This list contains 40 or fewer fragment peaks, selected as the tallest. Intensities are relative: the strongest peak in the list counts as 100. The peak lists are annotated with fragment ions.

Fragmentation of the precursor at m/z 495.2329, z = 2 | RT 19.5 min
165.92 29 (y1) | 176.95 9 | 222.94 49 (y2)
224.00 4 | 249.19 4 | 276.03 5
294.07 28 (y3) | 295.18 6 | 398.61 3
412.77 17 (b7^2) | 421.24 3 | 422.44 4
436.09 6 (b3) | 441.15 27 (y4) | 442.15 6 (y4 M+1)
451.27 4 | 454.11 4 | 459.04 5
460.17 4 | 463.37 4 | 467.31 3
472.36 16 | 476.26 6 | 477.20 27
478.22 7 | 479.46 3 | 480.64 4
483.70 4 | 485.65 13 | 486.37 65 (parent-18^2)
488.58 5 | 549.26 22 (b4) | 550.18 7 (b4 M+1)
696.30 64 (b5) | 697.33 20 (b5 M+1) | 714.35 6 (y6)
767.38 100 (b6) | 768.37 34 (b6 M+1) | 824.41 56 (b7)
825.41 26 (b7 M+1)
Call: KM[Oxidation]C[Carbamidomethyl]LFAGF
ID confidence: 99%
Mods: oxidation on M2 and carbamidomethylation on C3; Formula: C45H68N10O11S2; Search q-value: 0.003; Measured neutral mass: 988.451 Da; Residues the ladder does not order: K1-M2

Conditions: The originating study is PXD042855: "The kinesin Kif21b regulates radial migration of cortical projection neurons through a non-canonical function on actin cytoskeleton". The sample was sourced from Mus musculus. Sample conditions: material: brain cortex; time: embryonic day 18. The digestion used trypsin. The instrument was Orbitrap Exploris 480, and the fragmentation method was CID. Expect fragment mass errors of up to 0.5 m/z.